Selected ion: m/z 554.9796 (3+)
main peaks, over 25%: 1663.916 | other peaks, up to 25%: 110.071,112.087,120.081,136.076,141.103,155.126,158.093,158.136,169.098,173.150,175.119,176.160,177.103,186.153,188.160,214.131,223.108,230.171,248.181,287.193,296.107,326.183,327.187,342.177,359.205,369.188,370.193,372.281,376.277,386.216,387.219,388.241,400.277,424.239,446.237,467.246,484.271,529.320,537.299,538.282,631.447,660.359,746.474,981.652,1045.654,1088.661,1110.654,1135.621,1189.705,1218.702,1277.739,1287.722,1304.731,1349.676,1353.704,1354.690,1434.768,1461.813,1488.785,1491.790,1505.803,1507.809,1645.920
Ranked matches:
  [TMT6plex]-GIEMAK[TMT6plex]ESPSR - 0.90
Matched intensity: 20%
Bond coverage: 8 of 10
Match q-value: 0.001
Source protein: L-2-hydroxyglutarate dehydrogenase, mitochondrial (L2HGDH, Q9H9P8)
Position in protein: 221-231
Protein's organism: Homo sapiens
Precursor neutral mass: 1661.917 Da
Order not shown by the fragments: A5-K6, P9-S10
What each peak is: 112.087 is imm(R-NH3), 158.093 is y1-NH3, 175.119 is y1, 230.171 is intact tag, 287.193 is b1, 342.177 is y3-NH3, 359.205 is y3, 372.281 is a2, 400.277 is b2, 446.237 is y4, 529.320 is b3, 660.359 is b4, 1088.661 is b6, 1304.731 is b8

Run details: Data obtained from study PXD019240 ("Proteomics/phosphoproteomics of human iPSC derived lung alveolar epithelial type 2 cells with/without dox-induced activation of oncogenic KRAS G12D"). Origin (species): Homo sapiens. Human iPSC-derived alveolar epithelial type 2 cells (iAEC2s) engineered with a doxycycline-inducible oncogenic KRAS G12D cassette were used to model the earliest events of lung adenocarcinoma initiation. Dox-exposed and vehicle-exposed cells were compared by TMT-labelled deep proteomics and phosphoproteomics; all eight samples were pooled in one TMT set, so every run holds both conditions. Sample details: strain: iPSC line with NKX2-1 GFP and SFTPC tdTomato reporters; material: iPSC-derived alveolar epithelial type 2 cells; genotype: doxycycline-inducible KRAS G12D in AAVS1; extract: whole proteome; tmt mix: doxycycline vs vehicle. Proteins were digested with trypsin. The experiment used Q Exactive HF-X as its mass spectrometer. These are deconvoluted peaks, so an ion of higher charge, the precursor included, can appear at its 1+ m/z.